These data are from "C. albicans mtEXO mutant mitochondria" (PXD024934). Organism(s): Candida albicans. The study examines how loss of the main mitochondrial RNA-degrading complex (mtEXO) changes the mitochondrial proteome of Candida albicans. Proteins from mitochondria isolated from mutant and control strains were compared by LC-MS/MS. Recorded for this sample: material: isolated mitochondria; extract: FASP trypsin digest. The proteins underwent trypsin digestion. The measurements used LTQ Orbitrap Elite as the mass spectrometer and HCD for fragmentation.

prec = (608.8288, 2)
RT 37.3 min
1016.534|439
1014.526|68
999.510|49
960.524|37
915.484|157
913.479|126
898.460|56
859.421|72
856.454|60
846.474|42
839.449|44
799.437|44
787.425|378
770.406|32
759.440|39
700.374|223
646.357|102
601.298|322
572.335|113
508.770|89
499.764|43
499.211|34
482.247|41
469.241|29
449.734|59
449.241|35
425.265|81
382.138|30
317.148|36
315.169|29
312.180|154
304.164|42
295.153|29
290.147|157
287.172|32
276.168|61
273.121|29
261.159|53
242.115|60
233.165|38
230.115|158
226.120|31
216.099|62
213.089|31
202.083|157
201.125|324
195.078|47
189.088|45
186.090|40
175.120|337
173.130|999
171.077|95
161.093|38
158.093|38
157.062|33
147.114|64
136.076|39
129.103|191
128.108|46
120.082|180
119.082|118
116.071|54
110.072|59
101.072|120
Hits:
#1 TVTQSQFIHR 99%
Modified residues: none
Mass error: +5.8 ppm
Share of listed intensity explained: 60%
Protein: SAM complex subunit (SAM50, A0A1D8PKC1)
Position in protein: 336-345
Species: Candida albicans
Order taken from the database: T1-V2, S5-Q6
Fragment ions: 101.07 = Imm-Q | 110.07 = Imm-H | 120.08 = Imm-F | 158.09 = y1-NH3 | 173.13 = a2 | 175.12 = y1 | 201.13 = b2 | 216.10 = int QS | 230.12 = int TQ | 233.17 = int FI-CO | 261.16 = int FI | 295.15 = y2-NH3 | 312.18 = y2 | 317.15 = int TQS | 425.27 = y3 | 449.24 = y7-H2O^2+ | 449.73 = y7-NH3^2+ | 499.76 = y8-H2O^2+ | 508.77 = y8^2+ | 572.34 = y4 | 770.41 = y6-NH3 | 787.43 = y6 | 898.46 = y7-NH3 | 915.48 = y7 | 999.51 = y8-NH3 | 1016.53 = y8
Likely interfering peptide: SNTGGVVPVDDR (2+), giving 202.08 = b2 | 290.15 = y2 | 601.30 = y5 | 799.44 = y7 | 856.45 = y8 | 913.48 = y9 | 1014.53 = y10